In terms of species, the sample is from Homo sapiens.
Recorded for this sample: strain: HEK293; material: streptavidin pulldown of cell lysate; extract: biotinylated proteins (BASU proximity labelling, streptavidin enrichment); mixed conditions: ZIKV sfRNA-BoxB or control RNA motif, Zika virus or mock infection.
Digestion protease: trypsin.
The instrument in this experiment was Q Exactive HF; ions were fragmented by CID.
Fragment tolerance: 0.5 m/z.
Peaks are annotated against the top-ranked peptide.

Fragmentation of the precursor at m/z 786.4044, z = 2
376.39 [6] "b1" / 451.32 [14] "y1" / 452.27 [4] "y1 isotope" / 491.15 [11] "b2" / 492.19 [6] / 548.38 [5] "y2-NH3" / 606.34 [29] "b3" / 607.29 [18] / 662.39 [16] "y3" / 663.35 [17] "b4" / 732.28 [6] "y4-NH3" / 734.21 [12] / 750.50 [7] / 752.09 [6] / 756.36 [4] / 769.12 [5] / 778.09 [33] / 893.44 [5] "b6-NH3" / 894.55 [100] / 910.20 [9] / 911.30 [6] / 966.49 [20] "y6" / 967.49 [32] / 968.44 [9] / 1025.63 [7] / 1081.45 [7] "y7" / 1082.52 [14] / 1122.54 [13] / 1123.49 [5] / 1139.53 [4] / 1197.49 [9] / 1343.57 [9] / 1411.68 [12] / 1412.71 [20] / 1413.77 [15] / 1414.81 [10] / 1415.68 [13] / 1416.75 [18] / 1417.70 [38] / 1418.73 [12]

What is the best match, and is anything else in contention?
[TMTpro]-ADDGC[Carbamidomethyl]SPNK[TMTpro]
Confidence: 99%

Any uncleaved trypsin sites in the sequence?
Count: 0.

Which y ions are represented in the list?
y1, y3, y6 and y7.

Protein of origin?
Ly6/PLAUR domain-containing protein 3 (LYPD3, O95274), residues 40 to 48.

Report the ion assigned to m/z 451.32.
For m/z 451.32, the assignment is y1: the last residue (K), charge 1+.